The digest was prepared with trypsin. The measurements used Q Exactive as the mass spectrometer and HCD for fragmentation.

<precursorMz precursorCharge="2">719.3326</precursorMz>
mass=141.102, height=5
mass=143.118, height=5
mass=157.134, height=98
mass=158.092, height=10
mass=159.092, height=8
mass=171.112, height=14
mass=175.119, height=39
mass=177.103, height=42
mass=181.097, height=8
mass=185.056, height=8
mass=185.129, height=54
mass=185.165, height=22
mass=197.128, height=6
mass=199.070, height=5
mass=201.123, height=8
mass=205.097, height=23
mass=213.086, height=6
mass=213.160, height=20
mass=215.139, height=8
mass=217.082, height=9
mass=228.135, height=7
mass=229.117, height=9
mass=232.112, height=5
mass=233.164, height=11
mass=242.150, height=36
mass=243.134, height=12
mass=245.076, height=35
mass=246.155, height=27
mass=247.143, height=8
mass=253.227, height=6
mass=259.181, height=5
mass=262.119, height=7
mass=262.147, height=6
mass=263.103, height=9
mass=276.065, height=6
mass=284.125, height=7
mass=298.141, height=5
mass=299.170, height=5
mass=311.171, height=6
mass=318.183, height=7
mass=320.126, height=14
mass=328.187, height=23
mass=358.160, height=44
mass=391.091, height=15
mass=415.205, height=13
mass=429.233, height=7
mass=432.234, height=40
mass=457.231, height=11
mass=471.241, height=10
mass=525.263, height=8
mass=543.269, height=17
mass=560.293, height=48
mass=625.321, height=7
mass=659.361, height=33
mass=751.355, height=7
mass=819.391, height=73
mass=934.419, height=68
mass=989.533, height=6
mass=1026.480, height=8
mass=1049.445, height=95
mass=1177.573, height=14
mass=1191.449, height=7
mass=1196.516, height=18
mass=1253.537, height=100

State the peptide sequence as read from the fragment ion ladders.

The 2+ precursor at m/z 719.3326 corresponds to a neutral mass of 1436.651 Da.

From a start of water plus a proton (19.018), the y ions read from the C-terminal end:
y1 175.119: +156.101 = R
y2 246.155: +71.036 = A
y3 432.234: +186.079 = W
y4 560.293: +128.059 = Q
y5 659.361: +99.068 = V
y6 819.391: +160.030 = C(+57.02)
y7 934.419: +115.028 = D
y8 1049.445: +115.026 = D
y9 1196.516: +147.071 = F
y10 1253.537: +57.021 = G
Remaining mass between the last y ion and MH+: 184.12 = a gap that could be A + L/I

b ladder as read from the N-terminus, with a proton (1.007) as the base:
b2 185.129: +184.122 = a gap that could be A + L/I
b3 242.150: +57.021 = G

These singly charged ions give only part of the sequence: (184.122 Da)GFDDC(+57.02)VQWAR.

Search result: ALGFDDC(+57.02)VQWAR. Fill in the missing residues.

184.122 = AL (calculated 184.121)
Peptide mass: 1436.651 Da (calculated).

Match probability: 99%
Matched peaks: 175.119 = y1 | 246.155 = y2 | 432.234 = y3 | 560.293 = y4 | 659.361 = y5 | 819.391 = y6 | 934.419 = y7 | 1049.445 = y8 | 1196.516 = y9 | 1253.537 = y10 | 185.129 = b2 | 242.150 = b3 | 158.092 = y1-NH3 | 415.205 = y3-NH3 | 543.269 = y4-NH3 | 157.134 = a2 | 143.118 = internal LG-CO | 171.112 = internal LG | 177.103 = internal GF-CO | 205.097 = internal GF | 228.135 = internal VQ | 263.103 = internal FD | 276.065 = internal DC(+57.02) | 318.183 = internal LGF | 320.126 = internal GFD | 391.091 = internal DDC(+57.02) | 159.092 = imm(W)